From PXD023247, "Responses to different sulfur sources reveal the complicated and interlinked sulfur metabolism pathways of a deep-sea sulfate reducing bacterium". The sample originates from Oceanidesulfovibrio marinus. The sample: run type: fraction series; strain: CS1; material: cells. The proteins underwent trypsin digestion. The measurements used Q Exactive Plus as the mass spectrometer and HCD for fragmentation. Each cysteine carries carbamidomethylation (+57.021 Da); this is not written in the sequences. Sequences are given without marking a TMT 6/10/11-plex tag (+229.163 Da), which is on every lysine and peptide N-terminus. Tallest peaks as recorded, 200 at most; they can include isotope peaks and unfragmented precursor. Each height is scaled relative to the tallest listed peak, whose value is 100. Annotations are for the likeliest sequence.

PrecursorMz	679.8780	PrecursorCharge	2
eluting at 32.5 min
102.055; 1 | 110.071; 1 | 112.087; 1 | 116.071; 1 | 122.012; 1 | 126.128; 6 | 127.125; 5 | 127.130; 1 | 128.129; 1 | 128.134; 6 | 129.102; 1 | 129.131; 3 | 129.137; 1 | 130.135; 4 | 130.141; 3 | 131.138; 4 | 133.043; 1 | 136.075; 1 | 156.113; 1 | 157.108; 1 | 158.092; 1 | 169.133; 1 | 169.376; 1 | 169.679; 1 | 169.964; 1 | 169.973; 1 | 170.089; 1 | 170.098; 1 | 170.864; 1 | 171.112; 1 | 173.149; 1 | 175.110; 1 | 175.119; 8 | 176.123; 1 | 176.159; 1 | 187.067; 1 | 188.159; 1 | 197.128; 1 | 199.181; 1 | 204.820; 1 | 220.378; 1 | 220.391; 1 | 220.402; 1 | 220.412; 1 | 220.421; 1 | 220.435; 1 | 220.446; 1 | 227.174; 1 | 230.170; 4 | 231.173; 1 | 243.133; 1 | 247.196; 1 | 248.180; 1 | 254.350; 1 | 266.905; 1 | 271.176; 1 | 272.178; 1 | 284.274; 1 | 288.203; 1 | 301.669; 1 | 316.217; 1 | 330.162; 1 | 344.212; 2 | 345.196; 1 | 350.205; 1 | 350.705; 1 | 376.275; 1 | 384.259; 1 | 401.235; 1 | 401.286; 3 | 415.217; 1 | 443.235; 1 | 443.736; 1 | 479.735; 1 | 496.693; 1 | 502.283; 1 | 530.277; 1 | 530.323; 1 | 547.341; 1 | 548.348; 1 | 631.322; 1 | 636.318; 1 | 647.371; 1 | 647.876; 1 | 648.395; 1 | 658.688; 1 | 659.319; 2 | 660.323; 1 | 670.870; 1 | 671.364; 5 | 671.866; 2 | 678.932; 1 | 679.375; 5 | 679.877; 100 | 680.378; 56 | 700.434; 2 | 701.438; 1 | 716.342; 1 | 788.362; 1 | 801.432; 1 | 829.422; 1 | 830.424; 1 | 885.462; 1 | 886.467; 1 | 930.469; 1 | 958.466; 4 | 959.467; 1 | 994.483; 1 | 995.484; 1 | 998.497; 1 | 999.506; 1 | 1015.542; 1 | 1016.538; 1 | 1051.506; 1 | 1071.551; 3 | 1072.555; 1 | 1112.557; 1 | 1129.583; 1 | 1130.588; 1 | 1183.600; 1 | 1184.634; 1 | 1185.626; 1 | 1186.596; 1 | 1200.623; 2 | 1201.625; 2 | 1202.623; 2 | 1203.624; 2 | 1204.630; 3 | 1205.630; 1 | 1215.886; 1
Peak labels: 175.119 [y1 +R], 288.203 [y2 +I], 401.286 [y3 +L], 700.434 [y6 +GLE], 1015.542 [y9 +GEE], 344.212 [b1 +N], 401.235 [b2 +G], 530.277 [b3 +E], 659.319 [b4 +E], 716.342 [b5 +G], 829.422 [b6 +L], 958.466 [b7 +E], 1071.551 [b8 +L], 1184.634 [b9 +I], 157.108 [y1-H2O], 158.092 [y1-NH3], 271.176 [y2-NH3], 384.259 [y3-NH3], 316.217 [a1], 502.283 [a3], 631.322 [a4], 801.432 [a6], 930.469 [a7], 670.870 [p-H2O^2], 671.364 [p-NH3^2], 679.877 [p^2], 171.112 [int GL], 199.181 [int LI-CO], 227.174 [int LI], 243.133 [int LE], 102.055 [immonium E], 112.087 [immonium R-NH3], 230.170 [tag ion], 126.128 [reporter ion], 127.125 [reporter ion], 127.130 [reporter ion], 128.129 [reporter ion], 128.134 [reporter ion], 129.131 [reporter ion], 129.137 [reporter ion], 130.135 [reporter ion], 130.141 [reporter ion], 131.138 [reporter ion], 176.123 [y1 M+1], 231.173 [tag ion M+1], 272.178 [y2-NH3 M+1], 660.323 [b4 M+1], 671.866 [p-NH3^2 M+1], 680.378 [p^2 M+1], 701.438 [y6 M+1], 830.424 [b6 M+1], 959.467 [b7 M+1], 1016.538 [y9 M+1], 1072.555 [b8 M+1]
Interpretation: NGEEGLELIR
Assignment confidence: near certain
Monoisotopic mass: 1357.7404 Da | Precursor error: +0.7 ppm | Protein match: Protein-glutamate methylesterase/protein-glutamine glutaminase (cheB, A0A6P1ZIT9) | Measured neutral mass: 1357.741 Da | Order not shown by the fragments: none